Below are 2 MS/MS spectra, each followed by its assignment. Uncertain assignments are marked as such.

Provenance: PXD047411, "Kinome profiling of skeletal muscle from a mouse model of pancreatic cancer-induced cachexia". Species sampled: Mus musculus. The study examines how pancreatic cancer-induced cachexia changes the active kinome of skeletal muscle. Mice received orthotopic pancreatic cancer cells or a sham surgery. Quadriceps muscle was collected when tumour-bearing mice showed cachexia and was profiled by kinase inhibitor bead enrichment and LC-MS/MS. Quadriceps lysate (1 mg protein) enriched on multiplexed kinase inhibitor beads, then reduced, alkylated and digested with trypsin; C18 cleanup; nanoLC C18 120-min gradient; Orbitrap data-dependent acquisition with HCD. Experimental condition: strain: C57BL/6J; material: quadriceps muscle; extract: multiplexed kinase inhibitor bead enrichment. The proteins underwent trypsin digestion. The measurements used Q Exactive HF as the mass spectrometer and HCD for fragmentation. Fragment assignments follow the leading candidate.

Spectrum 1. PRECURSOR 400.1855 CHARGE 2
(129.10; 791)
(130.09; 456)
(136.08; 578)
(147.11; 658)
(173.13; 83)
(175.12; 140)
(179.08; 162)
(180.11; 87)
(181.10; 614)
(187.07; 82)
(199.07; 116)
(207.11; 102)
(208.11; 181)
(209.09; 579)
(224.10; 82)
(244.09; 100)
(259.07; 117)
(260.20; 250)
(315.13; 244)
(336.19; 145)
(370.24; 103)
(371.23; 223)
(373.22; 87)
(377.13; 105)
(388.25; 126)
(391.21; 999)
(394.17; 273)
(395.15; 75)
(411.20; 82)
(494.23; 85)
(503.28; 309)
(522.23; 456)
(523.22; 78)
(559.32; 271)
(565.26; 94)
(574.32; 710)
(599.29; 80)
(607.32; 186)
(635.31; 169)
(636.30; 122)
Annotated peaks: 147.11: y1 +K, 565.26: y5, 636.30: y6 +A, 522.23: b5, 129.10: y1-H2O, 130.09: y1-NH3, 207.11: a2, 136.08: imm(Y)
Best candidate: YASAEMK [0.95]
Modified residues: none
Calculated monoisotopic mass: 798.3582 Da
Error: -2.2 ppm
Bond coverage: 4 of 6

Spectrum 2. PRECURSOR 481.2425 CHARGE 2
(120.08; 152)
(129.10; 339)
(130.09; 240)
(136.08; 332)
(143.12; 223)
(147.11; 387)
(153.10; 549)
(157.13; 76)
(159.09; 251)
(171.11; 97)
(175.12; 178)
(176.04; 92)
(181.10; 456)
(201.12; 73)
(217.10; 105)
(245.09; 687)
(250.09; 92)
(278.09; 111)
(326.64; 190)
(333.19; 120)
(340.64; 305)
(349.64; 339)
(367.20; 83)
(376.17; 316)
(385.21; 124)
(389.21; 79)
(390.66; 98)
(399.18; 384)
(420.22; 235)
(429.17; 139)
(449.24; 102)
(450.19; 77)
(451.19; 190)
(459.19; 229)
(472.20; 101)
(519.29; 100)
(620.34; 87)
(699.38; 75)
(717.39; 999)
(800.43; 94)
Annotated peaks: 147.11: y1 +K, 333.19: y2 +W, 420.22: y3 +S, 519.29: y4 +V, 620.34: y5 +T, 717.39: y6 +P, 245.09: b2 +PM(ox), 129.10: y1-H2O, 130.09: y1-NH3, 699.38: y6-H2O, 800.43: y7-CH4SO, 181.10: b2-CH4SO, 217.10: a2, 449.24: precursor-CH4SO 2+, 385.21: int. PTVS, 159.09: imm(W)
Best candidate: PM(ox)PTVSWK [0.65] or P(ox)MPTVSWK [0.35]
Same sequence; the site is what is uncertain.